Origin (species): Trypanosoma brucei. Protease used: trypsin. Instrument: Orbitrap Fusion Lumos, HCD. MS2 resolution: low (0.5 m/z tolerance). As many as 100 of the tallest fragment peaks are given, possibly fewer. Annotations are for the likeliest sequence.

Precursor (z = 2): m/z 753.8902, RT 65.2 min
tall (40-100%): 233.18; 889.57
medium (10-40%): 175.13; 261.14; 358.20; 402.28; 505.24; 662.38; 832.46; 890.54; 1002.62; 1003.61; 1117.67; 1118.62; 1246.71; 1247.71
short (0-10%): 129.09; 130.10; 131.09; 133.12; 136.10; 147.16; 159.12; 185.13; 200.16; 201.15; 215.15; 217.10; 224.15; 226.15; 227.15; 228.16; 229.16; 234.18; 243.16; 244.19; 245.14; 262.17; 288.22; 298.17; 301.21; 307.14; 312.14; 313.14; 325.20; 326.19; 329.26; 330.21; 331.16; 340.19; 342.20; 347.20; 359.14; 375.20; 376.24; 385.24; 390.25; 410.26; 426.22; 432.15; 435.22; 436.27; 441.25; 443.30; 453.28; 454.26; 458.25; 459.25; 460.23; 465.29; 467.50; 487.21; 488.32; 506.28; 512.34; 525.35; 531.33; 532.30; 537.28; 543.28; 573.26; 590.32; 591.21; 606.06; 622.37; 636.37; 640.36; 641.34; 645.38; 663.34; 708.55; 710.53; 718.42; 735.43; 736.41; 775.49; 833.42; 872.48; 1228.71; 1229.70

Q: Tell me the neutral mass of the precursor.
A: M = (m/z − 1.00728) × 2 = 1505.766 Da.

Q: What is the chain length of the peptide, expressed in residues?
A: Residues: 13.

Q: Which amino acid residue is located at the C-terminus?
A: It is arginine (R).

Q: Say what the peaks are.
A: [(175.13, "y1 +R"), (288.22, "y2 +I"), (402.28, "y3 +N"), (531.33, "y4 +E"), (662.38, "y5 +M"), (775.49, "y6 +I"), (832.46, "y7 +G"), (889.57, "y8 +G"), (1002.62, "y9 +I"), (1117.67, "y10 +D"), (1246.71, "y11 +E"), (261.14, "b2 +FL"), (390.25, "b3 +E"), (505.24, "b4 +D"), (385.24, "y3-NH3"), (645.38, "y5-NH3"), (872.48, "y8-NH3"), (1228.71, "y11-H2O"), (243.16, "b2-H2O"), (487.21, "b4-H2O"), (233.18, "a2"), (590.32, "a5"), (506.28, "b4 isotope"), (532.30, "y4 isotope"), (663.34, "y5 isotope"), (833.42, "y7 isotope"), (890.54, "y8 isotope"), (1003.61, "y9 isotope"), (1118.62, "y10 isotope"), (1247.71, "y11 isotope")]

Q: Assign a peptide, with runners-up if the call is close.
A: FLEDIGGIMENIR, probability 0.99

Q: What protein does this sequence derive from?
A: Nuclear segregation protein (Tb10.61.2670, Q388I7), residues 415 to 427.

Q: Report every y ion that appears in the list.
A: y1, y2, y3, y4, y5, y6, y7, y8, y9, y10 and y11.